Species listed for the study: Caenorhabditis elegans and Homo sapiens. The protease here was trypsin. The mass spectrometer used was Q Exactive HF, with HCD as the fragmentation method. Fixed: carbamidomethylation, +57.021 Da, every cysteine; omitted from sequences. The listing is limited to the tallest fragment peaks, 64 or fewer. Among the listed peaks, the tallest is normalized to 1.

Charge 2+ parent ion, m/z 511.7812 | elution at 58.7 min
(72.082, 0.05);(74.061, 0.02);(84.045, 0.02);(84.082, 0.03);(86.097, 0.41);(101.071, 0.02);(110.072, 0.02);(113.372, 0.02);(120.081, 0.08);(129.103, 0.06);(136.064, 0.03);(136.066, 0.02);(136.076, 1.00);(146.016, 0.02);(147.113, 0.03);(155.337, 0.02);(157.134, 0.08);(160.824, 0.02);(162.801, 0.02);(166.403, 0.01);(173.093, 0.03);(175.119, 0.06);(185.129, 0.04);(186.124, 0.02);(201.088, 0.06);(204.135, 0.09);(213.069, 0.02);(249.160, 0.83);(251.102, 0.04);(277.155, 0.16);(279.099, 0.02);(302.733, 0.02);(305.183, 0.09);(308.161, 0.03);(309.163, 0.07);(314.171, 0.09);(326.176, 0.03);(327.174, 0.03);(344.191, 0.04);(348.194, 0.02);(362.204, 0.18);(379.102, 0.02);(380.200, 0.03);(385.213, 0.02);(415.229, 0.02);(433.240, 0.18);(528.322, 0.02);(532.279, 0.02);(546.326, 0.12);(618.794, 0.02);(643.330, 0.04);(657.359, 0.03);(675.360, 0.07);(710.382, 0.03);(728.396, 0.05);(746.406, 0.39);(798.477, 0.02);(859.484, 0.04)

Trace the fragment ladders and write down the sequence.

Neutral mass 1021.548 Da (precursor m/z 511.7812, 2+).

From a start of water plus a proton (19.018), the y ions read from the C-terminal end:
y1 147.113: +128.095 = K
y2 204.135: +57.022 = G
y3 305.183: +101.048 = T
y4 362.204: +57.021 = G
y5 433.240: +71.036 = A
y6 546.326: +113.086 = L/I
y8 746.406: +200.080 = a gap, perhaps A + E
y9 859.484: +113.078 = L/I
Delta mass, final y ion to intact peptide (MH+): 163.07 = Y

The b ions, taken from the N-terminus, build up from a proton (1.007):
b2 277.155: +276.148 = a gap, perhaps L/I + Y
b3 348.194: +71.039 = A

Across the two ladders, b 348.194 to the complement of y 546.326: 129.04 = E

The peptide in the match is YIAELAGTGK, at 1021.544 Da by calculation. Telling L from I takes more than these masses.

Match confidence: 0.99
Explained peaks: immonium T = 74.061 | immonium E-H2O = 84.045 | immonium K-NH3 = 84.082 | immonium L/I = 86.097 | y1-H2O = 129.103 | immonium Y = 136.076 | y1 = 147.113 | internal IA-CO = 157.134 | internal AE-CO = 173.093 | internal IA = 185.129 | y2-H2O = 186.124 | internal AE = 201.088 | y2 = 204.135 | a2 = 249.160 | b2 = 277.155 | y3 = 305.183 | internal IAE = 314.171 | y4-H2O = 344.191 | b3 = 348.194 | y4 = 362.204 | y5-H2O = 415.229 | y5 = 433.240 | y6 = 546.326 | y7-H2O = 657.359 | y8-H2O = 728.396 | y8 = 746.406 | y9 = 859.484